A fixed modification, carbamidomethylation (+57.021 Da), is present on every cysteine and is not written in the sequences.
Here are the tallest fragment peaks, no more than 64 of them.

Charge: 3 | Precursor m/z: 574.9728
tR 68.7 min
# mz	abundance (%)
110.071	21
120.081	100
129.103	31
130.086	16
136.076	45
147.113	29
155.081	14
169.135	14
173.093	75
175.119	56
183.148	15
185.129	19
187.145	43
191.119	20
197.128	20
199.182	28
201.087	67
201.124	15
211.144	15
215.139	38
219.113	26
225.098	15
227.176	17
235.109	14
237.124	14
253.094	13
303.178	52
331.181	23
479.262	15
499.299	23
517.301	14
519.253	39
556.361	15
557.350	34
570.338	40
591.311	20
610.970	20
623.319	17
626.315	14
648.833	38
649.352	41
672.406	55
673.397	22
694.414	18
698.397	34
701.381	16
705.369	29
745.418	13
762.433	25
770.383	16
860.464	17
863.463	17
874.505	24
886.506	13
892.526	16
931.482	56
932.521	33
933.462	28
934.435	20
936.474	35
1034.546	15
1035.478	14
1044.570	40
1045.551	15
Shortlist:
  AEIIN[Deamidated]HLADLLTDQR, 0.98
Modified residues: deamidation on N5; Calculated mass: 1721.8948 Da; Precursor error: +1.0 ppm; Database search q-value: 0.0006; Organism: Mus musculus; Precursor neutral mass: 1721.897 Da
Peak labels: {"a2": 173.093, "b2": 201.087, "y8": 931.482, "y1": 175.119, "y2": 303.178, "y9": 1044.570, "y4": 519.253, "y11^2": 648.833, "y12^2": 705.369, "H immonium": 110.071, "y10^2": 591.311, "b8": 863.463, "internal IIN[Deamidated]H": 479.262, "y6": 745.418}

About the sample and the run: Source species: Mus musculus. Experimental condition: material: primary myoblasts; genotype: floxed control (Tnf flox); time: 2 days differentiation; extract: nuclear protein fraction. Digestion was done with trypsin. Which instrument and fragmentation? Orbitrap Exploris 480 and HCD.